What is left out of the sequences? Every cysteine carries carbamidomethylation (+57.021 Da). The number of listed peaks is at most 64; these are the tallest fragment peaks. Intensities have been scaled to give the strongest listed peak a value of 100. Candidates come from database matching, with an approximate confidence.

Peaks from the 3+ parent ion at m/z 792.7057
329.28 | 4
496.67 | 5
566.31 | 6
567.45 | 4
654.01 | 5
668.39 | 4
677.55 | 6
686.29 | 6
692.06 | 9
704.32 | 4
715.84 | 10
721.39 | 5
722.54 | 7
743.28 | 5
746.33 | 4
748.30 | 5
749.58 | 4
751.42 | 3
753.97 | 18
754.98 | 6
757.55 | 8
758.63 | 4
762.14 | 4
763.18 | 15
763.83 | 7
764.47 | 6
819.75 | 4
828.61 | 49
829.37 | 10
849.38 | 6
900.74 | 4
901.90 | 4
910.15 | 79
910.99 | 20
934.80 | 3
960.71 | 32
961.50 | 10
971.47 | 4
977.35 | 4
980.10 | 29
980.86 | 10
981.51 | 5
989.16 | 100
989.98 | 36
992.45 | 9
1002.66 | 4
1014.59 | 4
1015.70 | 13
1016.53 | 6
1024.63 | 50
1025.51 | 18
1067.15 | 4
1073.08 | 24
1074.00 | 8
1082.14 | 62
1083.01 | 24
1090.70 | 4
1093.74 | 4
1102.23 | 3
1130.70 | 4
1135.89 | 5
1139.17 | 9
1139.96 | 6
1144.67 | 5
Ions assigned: {"566.31": "y5", "722.54": "y6", "992.45": "y9", "692.06": "y12++", "828.61": "y14++", "910.15": "y15++", "960.71": "y16++", "989.16": "y17++", "1024.63": "y18++", "1082.14": "y19++", "1139.17": "y20++", "329.28": "b3", "721.39": "b7", "980.10": "y17-H2O++", "1015.70": "y18-H2O++", "1073.08": "y19-H2O++"}
Sequence: VNDAGTYICFQDNGVRPALEH
Probability correct: 99%
PTMs: only the fixed ones
Elemental formula: C102H154N30O34S
Theoretical neutral mass: 2375.0964 Da
Matched intensity: 58%
Cleavages seen: 11 of 20
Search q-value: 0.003
Peptide ends: one end was not made by the enzyme

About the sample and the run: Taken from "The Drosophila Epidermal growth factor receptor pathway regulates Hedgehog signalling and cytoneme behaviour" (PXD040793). The sample under study is from Drosophila melanogaster. The sample: material: whole larvae; genotype: act-Gal4, Gal80ts > UAS-Ihog-RFP; treatment: RFP-Trap pull-down of Ihog-RFP; time: 18 h transgene expression; extract: RFP-Trap immunoprecipitate. The protease used was trypsin. Note that the data were acquired on LTQ Orbitrap Velos with CID fragmentation. Fragment masses are of low resolution, good to about 0.5 m/z.